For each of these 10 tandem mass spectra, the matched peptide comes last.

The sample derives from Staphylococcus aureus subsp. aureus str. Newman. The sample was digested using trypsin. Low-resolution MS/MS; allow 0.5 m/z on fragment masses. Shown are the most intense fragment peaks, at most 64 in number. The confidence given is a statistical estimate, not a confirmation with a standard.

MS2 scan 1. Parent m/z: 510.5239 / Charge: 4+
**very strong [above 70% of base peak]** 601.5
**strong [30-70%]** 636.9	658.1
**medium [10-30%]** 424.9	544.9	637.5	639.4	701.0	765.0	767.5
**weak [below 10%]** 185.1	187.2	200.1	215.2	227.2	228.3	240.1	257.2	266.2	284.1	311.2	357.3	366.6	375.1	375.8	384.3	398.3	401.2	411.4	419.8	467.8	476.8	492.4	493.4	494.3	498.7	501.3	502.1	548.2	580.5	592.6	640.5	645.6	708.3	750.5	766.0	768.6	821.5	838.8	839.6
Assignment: TK(+8.01)HNLEIDELAQQLNEK(+8.01) 0.99
Modifications: a heavy SILAC label on K2 and a heavy SILAC label on K17
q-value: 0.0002
From protein: Uncharacterized protein (NWMN_0365, A0A0H3K6X7)
Taxon: Staphylococcus aureus
Precursor neutral mass: 2038.066 Da
Labelled peaks:
mz,ion
266.2,y2-H2O
284.1,y2
384.3,y6²⁺
398.3,y3
424.9,b11³⁺
493.4,y4-H2O
544.9,b9²⁺
601.5,b10²⁺ or y15³⁺
636.9,b11²⁺
639.4,y5
640.5,y5 iso1
701.0,b12²⁺
750.5,y6-NH3
765.0,b13²⁺
767.5,y6
768.6,y6 iso1

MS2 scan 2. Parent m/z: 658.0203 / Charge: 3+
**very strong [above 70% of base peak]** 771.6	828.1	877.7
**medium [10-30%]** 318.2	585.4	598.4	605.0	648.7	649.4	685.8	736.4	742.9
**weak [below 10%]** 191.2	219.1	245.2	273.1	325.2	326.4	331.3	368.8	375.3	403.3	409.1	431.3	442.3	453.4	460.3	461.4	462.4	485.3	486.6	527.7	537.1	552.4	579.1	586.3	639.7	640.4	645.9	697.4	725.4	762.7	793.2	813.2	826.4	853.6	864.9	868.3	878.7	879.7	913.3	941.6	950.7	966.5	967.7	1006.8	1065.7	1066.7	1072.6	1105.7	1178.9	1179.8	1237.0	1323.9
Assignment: FAVIGNPISHSLSPVMHR(+10.01) 0.99
Modifications: a heavy SILAC label on R18
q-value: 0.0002
From protein: Shikimate dehydrogenase (NADP(+)) (aroE, A6QHD8)
Taxon: Staphylococcus aureus
Precursor neutral mass: 1971.039 Da
Labelled peaks:
mz,ion
219.1,b2
318.2,b3
325.2,y5²⁺
368.8,y6²⁺
403.3,a4
431.3,b4
453.4,y3
585.4,b6-NH3 or y16³⁺
649.4,y5
685.8,y12²⁺
736.4,y6
742.9,y13²⁺
762.7,y14-H2O²⁺ or y14-NH3²⁺
771.6,y14²⁺
828.1,y15²⁺
877.7,y16²⁺
913.3,y17²⁺
1323.9,b13

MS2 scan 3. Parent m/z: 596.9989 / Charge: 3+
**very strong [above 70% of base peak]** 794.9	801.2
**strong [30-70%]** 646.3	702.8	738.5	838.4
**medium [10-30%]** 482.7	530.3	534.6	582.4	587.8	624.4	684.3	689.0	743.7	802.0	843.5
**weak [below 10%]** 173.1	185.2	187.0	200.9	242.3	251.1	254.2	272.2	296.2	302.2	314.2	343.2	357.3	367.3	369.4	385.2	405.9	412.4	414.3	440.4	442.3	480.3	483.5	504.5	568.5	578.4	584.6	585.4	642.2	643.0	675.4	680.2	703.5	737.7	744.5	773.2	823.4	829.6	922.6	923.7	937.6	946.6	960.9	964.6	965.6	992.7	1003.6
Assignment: ISLALDDQK(+8.01)LDEAAIR(+10.01) 0.99
Modifications: a heavy SILAC label on K9 and a heavy SILAC label on R16
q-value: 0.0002
From protein: Aminotransferase (NWMN_2460, A0A0H3KF73)
Taxon: Staphylococcus aureus
Precursor neutral mass: 1787.975 Da
Labelled peaks:
mz,ion
296.2,b3-H2O
314.2,b3
367.3,b4-H2O
369.4,y3
385.2,b4
440.4,y4
480.3,b5-H2O
646.3,y11²⁺
675.4,b12²⁺
684.3,y6
702.8,y12²⁺
738.5,y13²⁺
794.9,y14²⁺
838.4,y15²⁺
992.7,b9

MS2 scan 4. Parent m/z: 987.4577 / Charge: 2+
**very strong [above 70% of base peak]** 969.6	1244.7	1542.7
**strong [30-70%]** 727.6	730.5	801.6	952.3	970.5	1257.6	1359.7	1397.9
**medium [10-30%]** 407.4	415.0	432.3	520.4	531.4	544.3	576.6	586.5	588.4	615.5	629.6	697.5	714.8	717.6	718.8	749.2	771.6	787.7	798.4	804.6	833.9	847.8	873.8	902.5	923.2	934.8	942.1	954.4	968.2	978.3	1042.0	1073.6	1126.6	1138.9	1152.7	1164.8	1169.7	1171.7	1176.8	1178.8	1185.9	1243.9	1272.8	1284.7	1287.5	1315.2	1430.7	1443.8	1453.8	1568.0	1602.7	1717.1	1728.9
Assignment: (+26.02)-LGFAEADPTDDVEGVDAAR 0.85
Modifications: an acetaldehyde adduct on the N-terminus
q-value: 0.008
From protein: Homoserine dehydrogenase (metL, A0A0H3K8E1)
Taxon: Staphylococcus aureus
Precursor neutral mass: 1972.901 Da
Labelled peaks:
mz,ion
432.3,y4
531.4,y5
544.3,b5
588.4,y6
615.5,b6
730.5,b7
1244.7,y12
1257.6,b12
1359.7,y13
1430.7,y14
1443.8,b14
1542.7,b15
1728.9,b17

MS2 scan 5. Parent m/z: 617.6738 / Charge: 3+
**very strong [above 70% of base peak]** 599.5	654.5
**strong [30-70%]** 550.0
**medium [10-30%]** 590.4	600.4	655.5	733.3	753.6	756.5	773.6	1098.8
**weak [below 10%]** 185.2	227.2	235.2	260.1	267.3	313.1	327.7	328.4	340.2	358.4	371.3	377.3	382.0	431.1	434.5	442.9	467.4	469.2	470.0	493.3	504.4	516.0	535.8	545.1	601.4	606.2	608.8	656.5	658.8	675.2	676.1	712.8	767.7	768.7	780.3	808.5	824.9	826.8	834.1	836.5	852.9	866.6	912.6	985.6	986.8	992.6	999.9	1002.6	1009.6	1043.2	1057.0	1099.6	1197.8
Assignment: R(+10.01)FSIEGVDALVPMLQR(+10.01) 0.90
Modifications: a heavy SILAC label on R1 and a heavy SILAC label on R16
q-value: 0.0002
From protein: 2-oxoglutarate dehydrogenase E1 component (odhA, A6QGW6)
Taxon: Staphylococcus aureus
Precursor neutral mass: 1850.000 Da
Labelled peaks:
mz,ion
327.7,y5²⁺
377.3,y6²⁺
493.3,b9²⁺
550.0,b10²⁺
590.4,b11-H2O²⁺
599.5,b11²⁺
654.5,y5
655.5,y5 iso1
753.6,y6
866.6,y7
985.6,b9
1098.8,b10
1099.6,b10 iso1
1197.8,b11

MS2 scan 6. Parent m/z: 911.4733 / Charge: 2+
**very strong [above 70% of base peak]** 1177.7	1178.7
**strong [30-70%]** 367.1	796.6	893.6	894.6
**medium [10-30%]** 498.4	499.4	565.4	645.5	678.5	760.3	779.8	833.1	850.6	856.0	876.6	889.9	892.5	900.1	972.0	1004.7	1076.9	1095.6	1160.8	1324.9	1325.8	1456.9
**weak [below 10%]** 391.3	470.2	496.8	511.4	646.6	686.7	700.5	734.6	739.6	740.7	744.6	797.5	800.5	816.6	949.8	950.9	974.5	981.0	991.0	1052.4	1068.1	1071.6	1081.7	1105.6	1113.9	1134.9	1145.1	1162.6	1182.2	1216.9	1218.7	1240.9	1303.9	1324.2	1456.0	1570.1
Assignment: (+26.02)-LNIMFPMVATINEFR 0.85
Modifications: an acetaldehyde adduct on the N-terminus
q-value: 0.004
Precursor neutral mass: 1820.932 Da
Labelled peaks:
mz,ion
498.4,b4
499.4,b4 iso1
565.4,y4
645.5,b5
646.6,b5 iso1
678.5,y5
833.1,y14-H2O²⁺
850.6,y7
1177.7,y10
1324.9,y11
1456.0,y12

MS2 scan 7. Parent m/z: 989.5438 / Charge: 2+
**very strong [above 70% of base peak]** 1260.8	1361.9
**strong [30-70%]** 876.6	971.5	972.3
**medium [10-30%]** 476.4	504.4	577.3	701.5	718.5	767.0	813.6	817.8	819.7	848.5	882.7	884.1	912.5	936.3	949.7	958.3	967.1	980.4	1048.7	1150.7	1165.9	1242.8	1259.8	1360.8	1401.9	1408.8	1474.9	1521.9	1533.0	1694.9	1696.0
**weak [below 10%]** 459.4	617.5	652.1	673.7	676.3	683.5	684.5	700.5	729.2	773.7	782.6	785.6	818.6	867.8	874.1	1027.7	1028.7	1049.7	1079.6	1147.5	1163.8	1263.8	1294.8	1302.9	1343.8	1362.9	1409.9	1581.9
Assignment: LLNYITPDK(+8.01)VHVMYAGK(+8.01) 0.99
Modifications: a heavy SILAC label on K9 and a heavy SILAC label on K17
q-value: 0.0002
From protein: FeS assembly ATPase SufC (sufC, A0A0H3K7Q2)
Taxon: Staphylococcus aureus
Precursor neutral mass: 1977.073 Da
Labelled peaks:
mz,ion
476.4,a4
504.4,b4
577.3,y5
617.5,b5
652.1,b11²⁺
676.3,y6
700.5,b6-H2O
701.5,b6-NH3
718.5,b6
729.2,y13-H2O²⁺
767.0,b13²⁺
813.6,y7
819.7,y14²⁺
876.6,y15²⁺
884.1,b15²⁺
1048.7,y9 or b9-H2O
1163.8,y10
1165.9,b10
1242.8,y11-H2O
1260.8,y11
1302.9,b11
1343.8,y12-H2O
1361.9,y12
1362.9,y12 iso1
1401.9,b12
1474.9,y13
1533.0,b13
1696.0,b14

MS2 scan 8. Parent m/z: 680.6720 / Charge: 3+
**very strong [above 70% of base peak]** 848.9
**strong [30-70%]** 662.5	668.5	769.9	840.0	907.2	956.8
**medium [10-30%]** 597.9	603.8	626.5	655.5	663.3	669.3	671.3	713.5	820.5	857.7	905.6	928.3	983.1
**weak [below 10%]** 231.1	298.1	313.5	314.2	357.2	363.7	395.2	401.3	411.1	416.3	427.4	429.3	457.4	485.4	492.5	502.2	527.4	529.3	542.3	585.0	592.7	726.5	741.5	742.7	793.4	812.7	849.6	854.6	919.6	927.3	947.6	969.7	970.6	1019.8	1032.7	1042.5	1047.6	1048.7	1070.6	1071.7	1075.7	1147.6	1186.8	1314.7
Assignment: DDIGTGAYIHDGVIQQATR(+10.01) 0.99
Modifications: a heavy SILAC label on R19
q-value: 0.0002
Precursor neutral mass: 2038.994 Da
Labelled peaks:
mz,ion
231.1,b2
357.2,y3
363.7,y6²⁺
401.3,b4
485.4,y4
502.2,b5
726.5,y6
741.5,y13²⁺
769.9,y14²⁺
793.4,b8
820.5,y15²⁺
840.0,y16-H2O²⁺
848.9,y16²⁺
905.6,y17²⁺
928.3,b18²⁺
1314.7,b13

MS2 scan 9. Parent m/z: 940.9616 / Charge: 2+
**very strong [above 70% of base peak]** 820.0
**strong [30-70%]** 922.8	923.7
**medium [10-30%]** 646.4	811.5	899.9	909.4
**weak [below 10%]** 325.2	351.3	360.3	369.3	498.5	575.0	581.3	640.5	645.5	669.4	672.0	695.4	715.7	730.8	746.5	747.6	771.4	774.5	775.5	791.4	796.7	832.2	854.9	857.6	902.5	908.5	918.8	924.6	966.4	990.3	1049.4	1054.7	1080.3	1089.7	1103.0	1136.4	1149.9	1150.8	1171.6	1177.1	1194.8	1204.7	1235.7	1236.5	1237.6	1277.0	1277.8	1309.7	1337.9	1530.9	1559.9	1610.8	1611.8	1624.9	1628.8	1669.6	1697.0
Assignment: LEPFDETFQQPNIHR(+10.01) 0.99
Modifications: a heavy SILAC label on R15
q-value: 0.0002
From protein: Uncharacterized protein (NWMN_2252, A0A0H3KIH3)
Taxon: Staphylococcus aureus
Precursor neutral mass: 1879.909 Da
Labelled peaks:
mz,ion
640.5,y10²⁺
646.4,y5
774.5,y6
775.5,y6 iso1
820.0,y13²⁺
902.5,y7
1150.8,y9
1235.7,b10
1559.9,b13
1697.0,b14

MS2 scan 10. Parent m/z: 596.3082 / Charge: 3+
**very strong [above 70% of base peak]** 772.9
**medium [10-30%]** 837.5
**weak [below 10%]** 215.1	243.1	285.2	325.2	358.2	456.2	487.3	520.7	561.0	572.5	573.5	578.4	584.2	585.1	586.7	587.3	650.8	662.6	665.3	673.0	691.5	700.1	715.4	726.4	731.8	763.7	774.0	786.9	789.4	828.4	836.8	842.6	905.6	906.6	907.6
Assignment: IEDELFETAK(+8.01)YDGIK(+8.01) 0.99
Modifications: a heavy SILAC label on K10 and a heavy SILAC label on K15
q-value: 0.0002
From protein: Enolase (eno, A6QF85)
Taxon: Staphylococcus aureus
Precursor neutral mass: 1785.903 Da
Labelled peaks:
mz,ion
215.1,a2
243.1,b2
650.8,y11²⁺
715.4,y12²⁺
731.8,b12²⁺
772.9,y13²⁺
828.4,y14-H2O²⁺
837.5,y14²⁺